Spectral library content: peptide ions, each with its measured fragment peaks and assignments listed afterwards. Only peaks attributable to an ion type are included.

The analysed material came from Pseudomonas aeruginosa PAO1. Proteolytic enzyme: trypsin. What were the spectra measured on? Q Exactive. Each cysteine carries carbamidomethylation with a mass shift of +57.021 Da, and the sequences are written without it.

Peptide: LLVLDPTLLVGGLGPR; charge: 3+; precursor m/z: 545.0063
BEGIN PEAKS
> 129.102:13 internal VG-CO
> 157.097:1 internal VG
> 171.112:2 internal GL
> 175.118:6 y1+
> 181.097:3 internal PT-H2O
> 185.165:7 internal LV-CO
> 199.107:3 internal PT
> 199.180:25 a2+
> 213.159:6 internal LV
> 215.137:1 internal TL
> 227.174:21 b2+
> 255.145:5 y2-NH3+
> 272.172:4 y2+
> 294.180:4 internal PTL-H2O
> 296.125:3 internal DPT-H2O
> 312.193:4 internal PTL
> 314.133:1 internal DPT
> 326.243:10 b3+
> 328.187:5 internal VLD
> 329.192:14 y3+
> 424.267:3 y4-H2O+
> 425.276:7 internal PTLL
> 427.217:4 internal LDPT
> 439.326:3 b4+
> 441.269:3 internal LVLD
> 442.275:5 y4+
> 499.297:20 y5+
> 524.346:2 internal PTLLV
> 539.292:2 y6-NH3+
> 554.354:10 b5+
> 556.319:100 y6+
> 655.387:54 y7+
> 734.444:8 b7-H2O+
> 752.453:16 b7+
> 768.470:25 y8+
> 847.531:4 b8-H2O+
> 865.534:15 b8+
> 881.555:5 y9+
> 978.612:2 b9+
> 982.608:3 y10+
> 1079.663:4 y11+
> 1194.688:2 y12+
END PEAKS
Conf.: 99%

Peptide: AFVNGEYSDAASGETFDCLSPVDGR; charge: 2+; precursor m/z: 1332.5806
BEGIN PEAKS
> 191.118:14 a2+
> 215.114:1 y2-NH3+
> 219.113:27 b2+
> 232.140:72 y2+
> 318.181:6 b3+
> 347.167:24 y3+
> 437.168:4 internal GEYS
> 446.238:2 y4+
> 526.264:2 y5-NH3+
> 543.289:100 y5+
> 612.310:2 y6-H2O+
> 630.320:67 y6+
> 743.407:14 y7+
> 903.436:44 y8+
> 965.396:2 b9-H2O+
> 966.395:5 b9-NH3+
> 983.412:5 b9+
> 1018.465:24 y9+
> 1036.430:2 b10-H2O+
> 1037.428:5 b10-NH3+
> 1054.443:9 b10+
> 1107.468:2 b11-H2O+
> 1108.466:5 b11-NH3+
> 1125.476:7 b11+
> 1165.529:21 y10+
> 1194.505:2 b12-H2O+
> 1212.513:2 b12+
> 1266.579:38 y11+
> 1395.625:10 y12+
> 1398.581:2 b14+
> 1452.643:46 y13+
> 1521.670:5 y14-H2O+
> 1522.684:5 y14-H2O+ 13C
> 1539.673:76 y14+
> 1610.714:61 y15+
> 1681.753:28 y16+
> 1778.768:2 y17-H2O+
> 1865.807:5 y18-H2O+
> 2028.867:2 y19-H2O+
> 2046.881:24 y19+
> 2329.942:2 y22-NH3+
> 2346.985:8 y22+
END PEAKS
Conf.: 99%

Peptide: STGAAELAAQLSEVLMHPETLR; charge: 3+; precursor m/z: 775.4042
BEGIN PEAKS
> 161.092:6 a2+
> 171.076:16 b2-H2O+
> 173.092:5 internal AE-CO
> 175.119:17 y1+
> 185.128:6 internal LA
> 189.087:6 b2+
> 200.103:24 internal AQ
> 201.086:19 internal AE
> 228.097:42 b3-H2O+
> 229.118:5 internal EV
> 230.114:6 internal TGA
> 246.108:25 b3+
> 271.140:9 internal AAQ
> 289.151:8 a4+
> 299.134:9 b4-H2O+
> 301.150:5 internal TGAA
> 313.187:5 internal AQL
> 314.171:15 internal AEL
> 317.145:19 b4+
> 329.143:5 internal GAAE
> 370.169:8 b5-H2O+
> 384.224:9 internal LAAQ
> 499.218:13 b6-H2O+
> 517.220:5 b6+
> 615.347:100 y5+
> 656.339:8 y11++
> 712.878:8 y12++
> 713.385:8 y12++ 13C
> 752.405:74 y6+
> 768.398:8 y13-NH3++
> 812.432:38 y14++
> 847.947:49 y15++
> 883.445:60 y7+
> 904.490:23 y16++
> 904.995:29 y16++ 13C
> 969.014:20 y17++
> 996.525:53 y8+
> 1004.531:23 y18++
> 1068.574:6 y20++
> 1095.594:29 y9+
> 1224.636:20 y10+
> 1311.671:56 y11+
> 1424.755:37 y12+
> 1552.799:8 y13+
> 1623.868:7 y14+
END PEAKS
Conf.: 99%

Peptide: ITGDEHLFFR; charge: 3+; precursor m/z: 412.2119
BEGIN PEAKS
> 86.097:100 imm(L/I)
> 102.055:7 imm(E)
> 110.071:28 imm(H)
> 120.081:12 imm(F)
> 159.076:2 internal TG
> 175.119:19 y1+
> 187.144:8 a2+
> 215.139:3 b2+
> 251.150:7 internal HL
> 267.107:3 internal EH
> 274.104:3 internal TGD
> 322.186:10 y2+
> 360.201:14 y5++
> 415.718:9 y6-H2O++
> 424.723:2 y6++
> 469.254:19 y3+
> 482.237:3 y7++
> 510.747:9 y8++
> 511.247:11 y8++ 13C
> 561.273:26 y9++
> 582.339:19 y4+
> 719.395:11 y5+
END PEAKS
Conf.: 99%